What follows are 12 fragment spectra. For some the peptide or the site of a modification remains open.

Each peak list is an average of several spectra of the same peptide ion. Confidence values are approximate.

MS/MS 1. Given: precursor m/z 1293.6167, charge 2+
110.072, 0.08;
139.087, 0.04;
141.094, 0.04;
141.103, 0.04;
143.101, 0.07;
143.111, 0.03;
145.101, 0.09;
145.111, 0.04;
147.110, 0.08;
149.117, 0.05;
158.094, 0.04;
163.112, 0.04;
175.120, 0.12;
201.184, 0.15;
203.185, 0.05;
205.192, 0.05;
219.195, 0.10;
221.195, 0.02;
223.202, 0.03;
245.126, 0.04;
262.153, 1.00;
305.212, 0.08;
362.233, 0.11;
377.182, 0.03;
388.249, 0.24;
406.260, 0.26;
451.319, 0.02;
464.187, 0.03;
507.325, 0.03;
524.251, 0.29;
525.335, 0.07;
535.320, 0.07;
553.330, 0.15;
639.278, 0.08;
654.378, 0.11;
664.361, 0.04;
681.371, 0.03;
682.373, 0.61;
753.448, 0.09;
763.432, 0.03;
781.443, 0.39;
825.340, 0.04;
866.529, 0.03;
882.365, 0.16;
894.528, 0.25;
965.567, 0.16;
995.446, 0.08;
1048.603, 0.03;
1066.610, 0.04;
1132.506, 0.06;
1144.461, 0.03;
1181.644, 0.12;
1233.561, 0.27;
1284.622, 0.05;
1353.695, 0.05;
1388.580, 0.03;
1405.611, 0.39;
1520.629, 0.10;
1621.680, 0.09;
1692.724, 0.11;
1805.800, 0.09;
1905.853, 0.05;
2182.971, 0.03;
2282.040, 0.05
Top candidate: (itraq8)-TFEVLATN(deam)GDTHLGGEDFDSR - secure, 99%
Monoisotopic mass: 2585.2188 Da | Matched intensity: 79% | Species: Escherichia coli
Interpreted peaks: 175.120: y1 +R, 262.153: y2 +S, 377.182: y3 +D, 524.251: y4 +F, 639.278: y5 +D, 825.340: y7 +GE, 882.365: y8 +G, 995.446: y9 +L, 1132.506: y10 +H, 1233.561: y11 +T, 1405.611: y13 +GD, 1520.629: y14 +N(deam), 1621.680: y15 +T, 1692.724: y16 +A, 1805.800: y17 +L, 406.260: b1 +(itraq8)-T, 553.330: b2 +F, 682.373: b3 +E, 781.443: b4 +V, 894.528: b5 +L, 965.567: b6 +A, 1066.610: b7 +T, 1181.644: b8 +N(deam), 1353.695: b10 +GD, 158.094: y1-NH3, 245.126: y2-NH3, 1388.580: y13-NH3, 535.320: b2-H2O, 664.361: b3-H2O, 763.432: b4-H2O, 1048.603: b7-H2O, 525.335: a2, 654.378: a3, 753.448: a4, 866.529: a5, 1284.622: parent-H2O(2+), 110.072: immonium H, 305.212: tag ion

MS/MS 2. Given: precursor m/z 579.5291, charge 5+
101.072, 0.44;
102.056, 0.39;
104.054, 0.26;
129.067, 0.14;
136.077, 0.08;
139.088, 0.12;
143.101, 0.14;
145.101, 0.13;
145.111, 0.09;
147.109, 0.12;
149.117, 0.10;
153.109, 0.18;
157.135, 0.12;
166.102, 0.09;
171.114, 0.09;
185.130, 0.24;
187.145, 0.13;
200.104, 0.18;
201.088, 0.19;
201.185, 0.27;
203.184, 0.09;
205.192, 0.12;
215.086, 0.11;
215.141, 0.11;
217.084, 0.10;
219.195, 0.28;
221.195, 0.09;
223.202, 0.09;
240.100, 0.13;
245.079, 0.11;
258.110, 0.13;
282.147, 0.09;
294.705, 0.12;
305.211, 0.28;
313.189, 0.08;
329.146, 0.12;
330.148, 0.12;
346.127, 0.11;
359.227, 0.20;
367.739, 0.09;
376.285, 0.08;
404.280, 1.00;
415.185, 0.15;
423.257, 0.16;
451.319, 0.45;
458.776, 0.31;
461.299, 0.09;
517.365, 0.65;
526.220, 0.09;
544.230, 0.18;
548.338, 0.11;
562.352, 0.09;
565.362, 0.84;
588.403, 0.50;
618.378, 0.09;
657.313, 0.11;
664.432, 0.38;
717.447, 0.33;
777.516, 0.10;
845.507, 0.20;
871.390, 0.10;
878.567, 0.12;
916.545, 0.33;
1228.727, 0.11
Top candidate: (itraq8)-VLAEQALAQPTTDELMTLVNK(itraq8) - secure, 99%
Monoisotopic mass: 2892.6092 Da | Matched intensity: 69% | Species: Escherichia coli
Interpreted peaks: 451.319: y1 +K(itraq8), 565.362: y2 +N, 664.432: y3 +V, 777.516: y4 +L, 878.567: y5 +T, 404.280: b1 +(itraq8)-V, 517.365: b2 +L, 588.403: b3 +A, 717.447: b4 +E, 845.507: b5 +Q, 916.545: b6 +A, 1228.727: b9 +LAQ, 548.338: y2-NH3, 376.285: a1, 157.135: int LA-CO, 185.130: int LA, 187.145: int TL-CO, 200.104: int QA, 201.088: int AE, 215.141: int TL, 217.084: int TD, 240.100: int EQ-H2O, 245.079: int DE, 258.110: int EQ, 313.189: int QAL, 329.146: int AEQ, 346.127: int TDE, 415.185: int PTTD, 544.230: int PTTDE, 657.313: int PTTDEL, 101.072: immonium Q, 102.056: immonium E, 104.054: immonium M, 305.211: tag ion

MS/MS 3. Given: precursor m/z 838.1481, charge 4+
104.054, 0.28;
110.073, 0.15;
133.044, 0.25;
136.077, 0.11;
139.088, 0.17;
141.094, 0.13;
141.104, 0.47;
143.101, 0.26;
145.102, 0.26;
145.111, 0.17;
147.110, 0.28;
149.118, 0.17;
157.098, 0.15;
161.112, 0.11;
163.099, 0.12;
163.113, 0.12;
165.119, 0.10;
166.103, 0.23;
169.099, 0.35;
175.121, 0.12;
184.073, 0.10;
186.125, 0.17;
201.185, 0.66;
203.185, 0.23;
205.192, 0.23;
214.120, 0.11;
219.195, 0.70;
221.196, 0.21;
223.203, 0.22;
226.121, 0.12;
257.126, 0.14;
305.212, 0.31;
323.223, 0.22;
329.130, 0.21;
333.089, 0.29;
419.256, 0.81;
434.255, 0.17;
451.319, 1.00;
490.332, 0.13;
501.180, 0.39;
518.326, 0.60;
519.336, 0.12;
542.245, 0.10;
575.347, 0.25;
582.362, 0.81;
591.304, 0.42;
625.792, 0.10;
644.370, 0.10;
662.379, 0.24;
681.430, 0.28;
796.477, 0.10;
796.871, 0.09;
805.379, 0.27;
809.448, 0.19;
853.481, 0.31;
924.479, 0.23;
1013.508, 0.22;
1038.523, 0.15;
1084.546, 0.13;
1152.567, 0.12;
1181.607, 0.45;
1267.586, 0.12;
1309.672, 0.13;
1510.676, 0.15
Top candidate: (itraq8)-NVGSFDNNDENVGSGMVGAPAC(cam)GDVMK(itraq8) - secure, 99%
Monoisotopic mass: 3348.5634 Da | Matched intensity: 62% | Species: Escherichia coli
Interpreted peaks: 451.319: y1 +K(itraq8), 582.362: y2 +M, 681.430: y3 +V, 853.481: y5 +GD, 1013.508: y6 +C(cam), 1084.546: y7 +A, 1181.607: y8 +P, 591.304: y8(2+), 1309.672: y10 +GA, 419.256: b1 +(itraq8)-N, 518.326: b2 +V, 575.347: b3 +G, 662.379: b4 +S, 809.448: b5 +F, 924.479: b6 +D, 1038.523: b7 +N, 1152.567: b8 +N, 1267.586: b9 +D, 1510.676: b11 +EN, 644.370: b4-H2O, 490.332: a2, 141.104: int AP-CO, 157.098: int VG, 169.099: int AP, 186.125: int NV-CO, 214.120: int NV, 226.121: int GAP, 329.130: int PAC(cam), 333.089: int C(cam)GD, 501.180: int PAC(cam)GD, 104.054: immonium M, 133.044: immonium C(cam), 305.212: tag ion, 519.336: b2 M+1

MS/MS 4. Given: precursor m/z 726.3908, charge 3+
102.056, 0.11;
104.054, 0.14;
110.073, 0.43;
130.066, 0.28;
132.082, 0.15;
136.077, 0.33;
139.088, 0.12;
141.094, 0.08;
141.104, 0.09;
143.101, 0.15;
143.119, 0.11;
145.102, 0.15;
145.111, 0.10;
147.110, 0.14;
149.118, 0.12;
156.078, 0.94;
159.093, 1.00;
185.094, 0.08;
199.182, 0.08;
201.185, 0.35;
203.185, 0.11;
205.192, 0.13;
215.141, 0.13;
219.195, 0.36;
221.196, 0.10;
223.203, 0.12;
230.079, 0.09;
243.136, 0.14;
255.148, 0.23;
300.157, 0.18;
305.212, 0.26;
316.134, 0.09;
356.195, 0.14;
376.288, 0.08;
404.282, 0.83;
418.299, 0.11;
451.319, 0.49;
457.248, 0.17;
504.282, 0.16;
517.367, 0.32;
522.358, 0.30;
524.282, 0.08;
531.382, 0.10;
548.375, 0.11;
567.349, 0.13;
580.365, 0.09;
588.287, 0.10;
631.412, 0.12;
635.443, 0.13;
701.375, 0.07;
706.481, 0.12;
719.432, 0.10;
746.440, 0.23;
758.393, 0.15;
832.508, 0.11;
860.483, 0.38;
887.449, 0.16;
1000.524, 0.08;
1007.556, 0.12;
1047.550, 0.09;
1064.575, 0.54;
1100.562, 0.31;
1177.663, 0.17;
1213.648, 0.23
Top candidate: (itraq8)-VINDNFGIIEGLMTTVH - secure, 99%
Monoisotopic mass: 2176.1505 Da | Matched intensity: 48% | Species: Escherichia coli
Interpreted peaks: 156.078: y1 +H, 255.148: y2 +V, 356.195: y3 +T, 457.248: y4 +T, 588.287: y5 +M, 701.375: y6 +L, 758.393: y7 +G, 887.449: y8 +E, 1000.524: y9 +I, 404.282: b1 +(itraq8)-V, 517.367: b2 +I, 631.412: b3 +N, 746.440: b4 +D, 860.483: b5 +N, 1007.556: b6 +F, 1064.575: b7 +G, 1177.663: b8 +I, 1047.550: b7-NH3, 376.288: a1, 215.141: int IE-CO, 230.079: int ND, 243.136: int IE, 300.157: int IEG, 102.056: immonium E, 104.054: immonium M, 110.073: immonium H, 305.212: tag ion

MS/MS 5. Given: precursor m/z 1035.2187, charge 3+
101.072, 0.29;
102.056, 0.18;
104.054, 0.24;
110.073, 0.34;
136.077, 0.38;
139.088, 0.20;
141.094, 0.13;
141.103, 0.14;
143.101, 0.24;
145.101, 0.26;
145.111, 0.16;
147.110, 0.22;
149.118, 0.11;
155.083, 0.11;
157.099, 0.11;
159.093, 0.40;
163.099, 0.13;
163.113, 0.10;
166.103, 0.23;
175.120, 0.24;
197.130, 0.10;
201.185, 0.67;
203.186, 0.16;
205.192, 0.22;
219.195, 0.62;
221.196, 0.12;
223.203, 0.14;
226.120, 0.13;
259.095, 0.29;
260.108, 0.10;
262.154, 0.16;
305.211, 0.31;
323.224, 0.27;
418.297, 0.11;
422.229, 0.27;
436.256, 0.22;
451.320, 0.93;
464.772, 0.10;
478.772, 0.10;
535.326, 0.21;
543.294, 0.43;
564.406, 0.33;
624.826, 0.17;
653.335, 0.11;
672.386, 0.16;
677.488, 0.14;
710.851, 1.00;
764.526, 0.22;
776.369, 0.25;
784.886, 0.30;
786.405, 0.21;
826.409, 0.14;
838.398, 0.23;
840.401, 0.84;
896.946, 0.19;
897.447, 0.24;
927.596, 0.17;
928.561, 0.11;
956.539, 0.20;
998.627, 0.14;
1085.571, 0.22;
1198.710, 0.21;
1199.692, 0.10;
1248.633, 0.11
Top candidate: (itraq8)-MVHNGIEYGDMQLIAEAYSLLK(itraq8) - secure, 99%
Monoisotopic mass: 3102.6343 Da | Matched intensity: 56% | Species: Escherichia coli
Interpreted peaks: 451.320: y1 +K(itraq8), 564.406: y2 +L, 677.488: y3 +L, 764.526: y4 +S, 927.596: y5 +Y, 998.627: y6 +A, 1198.710: y8 +AE, 436.256: b1 +(itraq8)-M, 535.326: b2 +V, 672.386: b3 +H, 422.229: b5(2+) +NG, 956.539: b6 +I, 478.772: b6(2+), 1085.571: b7 +E, 543.294: b7(2+), 1248.633: b8 +Y, 624.826: b8(2+), 653.335: b9(2+) +G, 710.851: b10(2+) +D, 776.369: b11(2+) +M, 840.401: b12(2+) +Q, 896.946: b13(2+) +L, 260.108: int MQ, 101.072: immonium Q, 102.056: immonium E, 104.054: immonium M, 110.073: immonium H, 136.077: immonium Y, 305.211: tag ion, 897.447: b13(2+) M+1

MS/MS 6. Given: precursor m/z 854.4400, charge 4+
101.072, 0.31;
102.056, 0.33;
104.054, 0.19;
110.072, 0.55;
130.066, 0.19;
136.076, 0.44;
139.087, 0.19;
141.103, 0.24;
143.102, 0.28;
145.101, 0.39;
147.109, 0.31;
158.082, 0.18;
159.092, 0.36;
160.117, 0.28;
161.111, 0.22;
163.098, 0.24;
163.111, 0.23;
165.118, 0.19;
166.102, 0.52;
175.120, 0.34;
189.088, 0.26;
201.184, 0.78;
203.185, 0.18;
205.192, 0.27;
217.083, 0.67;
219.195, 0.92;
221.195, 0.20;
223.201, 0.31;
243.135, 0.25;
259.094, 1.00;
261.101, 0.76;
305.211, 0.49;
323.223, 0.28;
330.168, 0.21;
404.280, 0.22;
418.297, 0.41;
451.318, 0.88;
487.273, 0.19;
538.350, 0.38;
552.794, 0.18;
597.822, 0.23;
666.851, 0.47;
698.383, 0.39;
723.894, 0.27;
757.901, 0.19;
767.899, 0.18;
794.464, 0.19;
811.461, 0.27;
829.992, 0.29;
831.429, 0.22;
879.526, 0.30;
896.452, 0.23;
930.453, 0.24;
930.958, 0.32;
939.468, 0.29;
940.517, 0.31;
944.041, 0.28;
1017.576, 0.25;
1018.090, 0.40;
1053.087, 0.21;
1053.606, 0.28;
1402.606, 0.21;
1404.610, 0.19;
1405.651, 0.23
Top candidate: (itraq8)-PLFSSHMIDLSEESLQENIEIC(cam)SK(itraq8) - probable, 90%
Monoisotopic mass: 3413.7308 Da | Matched intensity: 30% | Species: Escherichia coli
Interpreted peaks: 451.318: y1 +K(itraq8), 538.350: y2 +S, 698.383: y3 +C(cam), 811.461: y4 +I, 940.517: y5 +E, 487.273: b6(2+), 552.794: b7(2+) +M, 666.851: b9(2+) +ID, 831.429: b12(2+) +LSE, 939.468: b14(2+) +ES, 757.901: b11-H2O(2+), 930.453: b14-H2O(2+), 330.168: int LSE, 101.072: immonium Q, 102.056: immonium E, 104.054: immonium M, 110.072: immonium H, 305.211: tag ion, 930.958: b14-H2O(2+) M+1

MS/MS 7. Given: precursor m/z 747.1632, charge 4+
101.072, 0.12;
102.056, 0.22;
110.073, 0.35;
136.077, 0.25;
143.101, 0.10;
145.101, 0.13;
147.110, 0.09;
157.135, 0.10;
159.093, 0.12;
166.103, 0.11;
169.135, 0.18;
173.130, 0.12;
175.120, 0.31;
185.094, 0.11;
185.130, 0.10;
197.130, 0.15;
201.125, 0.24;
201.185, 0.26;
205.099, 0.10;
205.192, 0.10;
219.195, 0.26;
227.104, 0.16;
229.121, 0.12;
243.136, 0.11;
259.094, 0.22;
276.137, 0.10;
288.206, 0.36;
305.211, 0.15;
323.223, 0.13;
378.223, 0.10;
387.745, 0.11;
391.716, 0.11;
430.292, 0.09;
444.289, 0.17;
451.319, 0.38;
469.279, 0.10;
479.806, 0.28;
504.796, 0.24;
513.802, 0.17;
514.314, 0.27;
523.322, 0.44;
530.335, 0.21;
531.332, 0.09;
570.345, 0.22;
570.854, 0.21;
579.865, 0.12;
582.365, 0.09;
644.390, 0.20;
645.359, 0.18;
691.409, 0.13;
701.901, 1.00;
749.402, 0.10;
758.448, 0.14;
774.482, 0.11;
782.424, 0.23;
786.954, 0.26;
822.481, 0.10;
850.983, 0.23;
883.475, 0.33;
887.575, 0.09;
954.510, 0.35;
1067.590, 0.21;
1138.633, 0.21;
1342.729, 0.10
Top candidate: (itraq8)-RLEAIASLEDLGAGFALATHDLEIR - secure, 99%
Monoisotopic mass: 2984.6238 Da | Matched intensity: 66% | Species: Escherichia coli
Interpreted peaks: 175.120: y1 +R, 288.206: y2 +I, 530.335: y4 +LE, 645.359: y5 +D, 782.424: y6 +H, 391.716: y6(2+), 883.475: y7 +T, 954.510: y8 +A, 1067.590: y9 +L, 1138.633: y10 +A, 1342.729: y12 +GF, 774.482: b4, 387.745: b4(2+), 887.575: b5 +I, 444.289: b5(2+), 479.806: b6(2+) +A, 523.322: b7(2+) +S, 579.865: b8(2+) +L, 644.390: b9(2+) +E, 701.901: b10(2+) +D, 758.448: b11(2+) +L, 786.954: b12(2+) +G, 822.481: b13(2+) +A, 850.983: b14(2+) +G, 514.314: b7-H2O(2+), 570.854: b8-H2O(2+), 157.135: int AI-CO, 173.130: int SL-CO, 185.130: int AI, 201.125: int SL, 205.099: int GF, 229.121: int DL, 243.136: int LE, 276.137: int AGF, 102.056: immonium E, 110.073: immonium H, 305.211: tag ion, 531.332: y4 M+1

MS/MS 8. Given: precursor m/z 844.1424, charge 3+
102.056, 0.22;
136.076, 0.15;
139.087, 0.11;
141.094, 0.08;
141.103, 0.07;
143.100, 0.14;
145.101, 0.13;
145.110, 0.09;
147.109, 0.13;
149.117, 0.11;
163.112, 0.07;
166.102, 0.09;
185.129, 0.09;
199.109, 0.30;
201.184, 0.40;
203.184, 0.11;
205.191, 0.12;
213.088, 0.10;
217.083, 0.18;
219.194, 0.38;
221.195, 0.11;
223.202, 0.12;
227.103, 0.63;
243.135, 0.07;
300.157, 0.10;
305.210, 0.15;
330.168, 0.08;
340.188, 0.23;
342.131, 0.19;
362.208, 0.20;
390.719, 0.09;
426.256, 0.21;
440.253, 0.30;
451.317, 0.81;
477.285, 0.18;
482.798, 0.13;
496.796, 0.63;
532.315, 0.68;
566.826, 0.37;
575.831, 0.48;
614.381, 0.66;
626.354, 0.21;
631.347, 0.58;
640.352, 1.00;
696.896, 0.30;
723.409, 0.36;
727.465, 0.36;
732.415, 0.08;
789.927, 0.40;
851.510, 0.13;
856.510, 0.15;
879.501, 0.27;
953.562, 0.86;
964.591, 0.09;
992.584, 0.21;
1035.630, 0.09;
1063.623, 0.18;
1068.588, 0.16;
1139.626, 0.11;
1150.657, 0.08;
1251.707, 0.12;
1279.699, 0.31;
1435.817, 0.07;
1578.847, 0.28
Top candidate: (itraq8)-RFDGVLASELADPQLYK(itraq8) - secure, 99%
Monoisotopic mass: 2529.4052 Da | Matched intensity: 64% | Species: Escherichia coli
Interpreted peaks: 451.317: y1 +K(itraq8), 614.381: y2 +Y, 727.465: y3 +L, 723.409: b3 +(itraq8)-RFD, 362.208: b3(2+), 390.719: b4(2+) +G, 879.501: b5 +V, 440.253: b5(2+), 992.584: b6 +L, 496.796: b6(2+), 1063.623: b7 +A, 532.315: b7(2+), 1150.657: b8 +S, 575.831: b8(2+), 1279.699: b9 +E, 640.352: b9(2+), 696.896: b10(2+) +L, 732.415: b11(2+) +A, 1578.847: b12 +D, 789.927: b12(2+), 566.826: b8-H2O(2+), 631.347: b9-H2O(2+), 851.510: a5, 964.591: a6, 1035.630: a7, 1251.707: a9, 185.129: int LA, 213.088: int DP, 217.083: int SE, 243.135: int EL, 300.157: int LAD, 330.168: int SEL, 102.056: immonium E, 136.076: immonium Y, 305.210: tag ion

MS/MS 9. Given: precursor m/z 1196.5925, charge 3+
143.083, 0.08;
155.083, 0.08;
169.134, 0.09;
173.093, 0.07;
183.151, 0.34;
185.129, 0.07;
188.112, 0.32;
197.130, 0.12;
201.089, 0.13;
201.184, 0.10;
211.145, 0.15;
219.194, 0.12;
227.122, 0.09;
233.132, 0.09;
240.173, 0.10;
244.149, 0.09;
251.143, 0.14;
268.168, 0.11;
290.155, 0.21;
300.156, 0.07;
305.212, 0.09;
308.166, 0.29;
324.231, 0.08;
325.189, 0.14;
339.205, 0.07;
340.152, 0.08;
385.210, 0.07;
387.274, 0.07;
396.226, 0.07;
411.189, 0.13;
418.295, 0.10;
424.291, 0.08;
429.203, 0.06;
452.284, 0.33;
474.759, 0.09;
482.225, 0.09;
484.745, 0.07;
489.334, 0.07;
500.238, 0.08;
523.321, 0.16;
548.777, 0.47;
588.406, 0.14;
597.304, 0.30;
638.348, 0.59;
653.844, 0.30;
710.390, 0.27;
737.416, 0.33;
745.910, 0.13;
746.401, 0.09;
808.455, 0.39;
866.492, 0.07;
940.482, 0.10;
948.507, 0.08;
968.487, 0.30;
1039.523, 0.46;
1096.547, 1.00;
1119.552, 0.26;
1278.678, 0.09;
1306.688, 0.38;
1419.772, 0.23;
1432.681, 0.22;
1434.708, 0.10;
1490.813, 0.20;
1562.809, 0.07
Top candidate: (itraq8)-LAVYDGSC(cam)FDPVQAVINN(deam)SLPNYNEDVLR - favoured, 70%; else (itraq8)-LAVYDGSC(cam)FDPVQAVIN(deam)NSLPNYNEDVLR - outside chance, 10%; else (itraq8)-LAVYDGSC(cam)FDPVQAVINNSLPNYN(deam)EDVLR - outside chance, 5%
Species: Escherichia coli
Interpreted peaks, assuming the first: 387.274: y3 +VLR, 1119.552: y9, 1434.708: y12 +N(deam)SL, 418.295: b1 +(itraq8)-L, 489.334: b2 +A, 588.406: b3 +V, 866.492: b5 +YD, 1432.681: b10, 305.212: tag ion

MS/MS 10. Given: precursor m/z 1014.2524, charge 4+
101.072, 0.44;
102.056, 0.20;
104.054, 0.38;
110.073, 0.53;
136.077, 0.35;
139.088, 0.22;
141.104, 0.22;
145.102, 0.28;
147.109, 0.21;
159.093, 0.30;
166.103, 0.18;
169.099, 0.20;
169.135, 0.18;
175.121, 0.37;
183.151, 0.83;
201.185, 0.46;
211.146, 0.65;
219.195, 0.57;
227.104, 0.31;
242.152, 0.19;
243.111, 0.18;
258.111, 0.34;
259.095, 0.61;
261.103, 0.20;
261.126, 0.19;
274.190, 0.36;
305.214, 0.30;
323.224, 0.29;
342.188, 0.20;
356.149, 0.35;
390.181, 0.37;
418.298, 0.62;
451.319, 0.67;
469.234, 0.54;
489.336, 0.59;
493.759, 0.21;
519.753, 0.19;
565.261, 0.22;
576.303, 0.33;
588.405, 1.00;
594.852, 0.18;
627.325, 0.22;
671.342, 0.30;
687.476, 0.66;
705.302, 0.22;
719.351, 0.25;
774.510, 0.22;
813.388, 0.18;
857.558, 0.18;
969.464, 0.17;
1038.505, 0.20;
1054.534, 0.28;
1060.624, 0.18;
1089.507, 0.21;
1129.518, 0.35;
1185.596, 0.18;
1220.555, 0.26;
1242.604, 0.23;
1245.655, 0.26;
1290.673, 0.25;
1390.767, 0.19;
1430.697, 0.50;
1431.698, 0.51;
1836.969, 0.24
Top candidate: (itraq8)-LAVVSTANQDSPLM(ox)GEAISGASGFPIMGLDVWEHAY - probable, 90%
Monoisotopic mass: 4052.9807 Da | Matched intensity: 42% | Species: Escherichia coli
Interpreted peaks: 390.181: y3 +HAY, 705.302: y5 +WE, 1089.507: y9, 1220.555: y10 +M, 1430.697: y12 +PI, 418.298: b1 +(itraq8)-L, 489.336: b2 +A, 588.405: b3 +V, 687.476: b4 +V, 774.510: b5 +S, 1060.624: b8 +TAN, 1390.767: b11 +QDS, 857.558: b6-H2O, 258.111: int GEA, 342.188: int PIM, 627.325: int PIMGLD, 101.072: immonium Q, 102.056: immonium E, 104.054: immonium M, 110.073: immonium H, 136.077: immonium Y, 159.093: immonium W, 305.214: tag ion, 1431.698: y12 M+1

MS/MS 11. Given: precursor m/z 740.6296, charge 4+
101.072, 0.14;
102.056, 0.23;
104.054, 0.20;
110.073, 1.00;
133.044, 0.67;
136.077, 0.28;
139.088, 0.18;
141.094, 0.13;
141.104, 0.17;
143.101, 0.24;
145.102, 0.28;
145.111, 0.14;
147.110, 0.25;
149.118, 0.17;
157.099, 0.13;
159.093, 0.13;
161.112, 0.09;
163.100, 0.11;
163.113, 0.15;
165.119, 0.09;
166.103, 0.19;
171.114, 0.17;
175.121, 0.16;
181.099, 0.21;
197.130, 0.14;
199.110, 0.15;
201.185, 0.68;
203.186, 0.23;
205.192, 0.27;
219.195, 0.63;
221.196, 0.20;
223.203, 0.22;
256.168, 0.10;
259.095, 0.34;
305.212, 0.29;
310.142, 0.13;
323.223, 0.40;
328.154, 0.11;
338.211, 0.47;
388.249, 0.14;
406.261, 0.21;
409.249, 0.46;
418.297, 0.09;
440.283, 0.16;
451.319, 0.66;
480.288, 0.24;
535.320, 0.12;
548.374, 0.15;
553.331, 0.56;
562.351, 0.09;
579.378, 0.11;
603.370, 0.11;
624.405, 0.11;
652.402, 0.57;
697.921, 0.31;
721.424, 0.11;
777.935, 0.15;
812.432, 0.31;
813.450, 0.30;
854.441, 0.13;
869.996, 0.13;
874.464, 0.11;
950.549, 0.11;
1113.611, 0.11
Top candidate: (itraq8)-TFVC(cam)PTELGDVADHYEELQK(itraq8) - probable, 90%
Monoisotopic mass: 2958.4894 Da | Matched intensity: 38% | Species: Escherichia coli
Interpreted peaks: 451.319: y1 +K(itraq8), 579.378: y2 +Q, 950.549: y5 +EEL, 1113.611: y6 +Y, 406.261: b1 +(itraq8)-T, 553.331: b2 +F, 652.402: b3 +V, 812.432: b4 +C(cam), 562.351: y2-NH3, 535.320: b2-H2O, 624.405: a3, 310.142: int PTE-H2O, 328.154: int PTE, 101.072: immonium Q, 102.056: immonium E, 110.073: immonium H, 133.044: immonium C(cam), 136.077: immonium Y, 305.212: tag ion

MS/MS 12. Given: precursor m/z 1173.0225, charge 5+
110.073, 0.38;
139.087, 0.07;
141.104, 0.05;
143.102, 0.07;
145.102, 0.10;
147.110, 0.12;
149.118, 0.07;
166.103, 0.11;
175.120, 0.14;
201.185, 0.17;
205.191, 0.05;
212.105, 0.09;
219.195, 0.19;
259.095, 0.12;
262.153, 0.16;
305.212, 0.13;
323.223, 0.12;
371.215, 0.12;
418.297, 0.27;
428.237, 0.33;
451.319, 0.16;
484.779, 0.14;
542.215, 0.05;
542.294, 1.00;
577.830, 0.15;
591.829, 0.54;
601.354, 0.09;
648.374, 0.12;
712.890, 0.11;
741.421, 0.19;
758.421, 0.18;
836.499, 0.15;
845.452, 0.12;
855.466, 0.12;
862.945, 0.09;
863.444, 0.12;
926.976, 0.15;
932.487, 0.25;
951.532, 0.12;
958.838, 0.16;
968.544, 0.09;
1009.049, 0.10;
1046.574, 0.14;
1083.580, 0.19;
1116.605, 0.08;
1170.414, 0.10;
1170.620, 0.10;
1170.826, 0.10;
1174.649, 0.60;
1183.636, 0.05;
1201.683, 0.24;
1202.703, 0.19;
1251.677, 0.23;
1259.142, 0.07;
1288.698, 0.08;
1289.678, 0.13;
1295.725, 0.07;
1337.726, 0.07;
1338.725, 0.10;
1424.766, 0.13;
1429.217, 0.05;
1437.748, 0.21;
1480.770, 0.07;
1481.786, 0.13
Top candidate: (itraq8)-LGEHNIDVLEGNEQFINAAK(itraq8)IITHPNFN(deam)GN(deam)TLDNDIM(ox)LIK(itraq8)LSSPA - outside chance, 15%; else (itraq8)-LGEHNIDVLEGNEQFINAAK(itraq8)IITHPNFN(deam)GNTLDN(deam)DIM(ox)LIK(itraq8)LSSPA - outside chance, 15%; else (itraq8)-LGEHNIDVLEGNEQFINAAK(itraq8)IITHPN(deam)FN(deam)GNTLDNDIM(ox)LIK(itraq8)LSSPA - outside chance, 15%; else (itraq8)-LGEHNIDVLEGNEQFIN(deam)AAK(itraq8)IITHPNFN(deam)GNTLDNDIM(ox)LIK(itraq8)LSSPA - outside chance, 15%
Interpreted peaks, assuming the first: 418.297: b1 +(itraq8)-L, 741.421: b4 +GEH, 371.215: b4(2+), 855.466: b5 +N, 428.237: b5(2+), 968.544: b6 +I, 484.779: b6(2+), 1083.580: b7 +D, 542.294: b7(2+), 591.829: b8(2+) +V, 1295.725: b9 +L, 648.374: b9(2+), 1424.766: b10 +E, 712.890: b10(2+), 1481.786: b11 +G, 862.945: b13(2+) +NE, 926.976: b14(2+) +Q, 1289.678: y21-H2O(2+), 951.532: b6-NH3, 212.105: int PN, 110.073: immonium H, 305.212: tag ion, 863.444: b13(2+) M+1

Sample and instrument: Sample organism: Escherichia coli. Fragmentation technique: HCD.